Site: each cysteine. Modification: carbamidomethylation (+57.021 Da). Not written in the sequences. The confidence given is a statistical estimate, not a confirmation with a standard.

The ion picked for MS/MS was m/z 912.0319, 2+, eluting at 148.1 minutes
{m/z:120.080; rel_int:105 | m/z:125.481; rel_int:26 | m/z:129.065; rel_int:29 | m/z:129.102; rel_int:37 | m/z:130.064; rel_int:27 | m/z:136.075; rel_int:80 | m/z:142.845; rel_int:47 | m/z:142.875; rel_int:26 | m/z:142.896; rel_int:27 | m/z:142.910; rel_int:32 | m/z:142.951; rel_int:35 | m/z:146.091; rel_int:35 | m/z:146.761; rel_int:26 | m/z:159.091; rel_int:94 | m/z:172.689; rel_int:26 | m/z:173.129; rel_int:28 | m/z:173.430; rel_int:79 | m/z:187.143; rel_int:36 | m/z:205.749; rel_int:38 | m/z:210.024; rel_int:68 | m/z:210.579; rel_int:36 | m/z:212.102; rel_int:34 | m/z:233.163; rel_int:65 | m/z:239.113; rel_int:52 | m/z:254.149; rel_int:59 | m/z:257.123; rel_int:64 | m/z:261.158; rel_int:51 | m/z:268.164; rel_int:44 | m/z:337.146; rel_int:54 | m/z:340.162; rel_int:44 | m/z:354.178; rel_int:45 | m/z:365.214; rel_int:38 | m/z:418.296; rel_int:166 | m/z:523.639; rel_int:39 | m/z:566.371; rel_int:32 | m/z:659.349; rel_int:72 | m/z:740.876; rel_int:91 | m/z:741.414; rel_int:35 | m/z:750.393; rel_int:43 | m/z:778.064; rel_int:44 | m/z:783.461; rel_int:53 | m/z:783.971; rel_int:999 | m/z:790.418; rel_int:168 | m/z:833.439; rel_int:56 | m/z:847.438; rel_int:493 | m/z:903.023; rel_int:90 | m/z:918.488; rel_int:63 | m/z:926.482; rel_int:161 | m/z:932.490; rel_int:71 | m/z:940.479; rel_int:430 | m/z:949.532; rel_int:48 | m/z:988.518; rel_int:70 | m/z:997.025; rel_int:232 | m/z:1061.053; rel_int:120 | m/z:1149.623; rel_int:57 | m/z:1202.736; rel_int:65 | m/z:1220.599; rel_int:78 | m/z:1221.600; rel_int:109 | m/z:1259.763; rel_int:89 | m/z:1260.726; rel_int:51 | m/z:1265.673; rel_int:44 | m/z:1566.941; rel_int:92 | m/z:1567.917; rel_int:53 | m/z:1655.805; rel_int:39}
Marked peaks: none
Putative peptide: no reliable match
Precursor neutral mass: 1822.049 Da

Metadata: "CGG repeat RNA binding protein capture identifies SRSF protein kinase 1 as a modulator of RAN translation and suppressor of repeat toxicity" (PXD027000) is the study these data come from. Material from Homo sapiens was analysed. The sample: strain: HEK293T; material: cells; extract: FLAG pull-down of PP7-tagged RNA. Peptides were produced with trypsin as the protease. The measurements used Orbitrap Fusion as the mass spectrometer and HCD for fragmentation.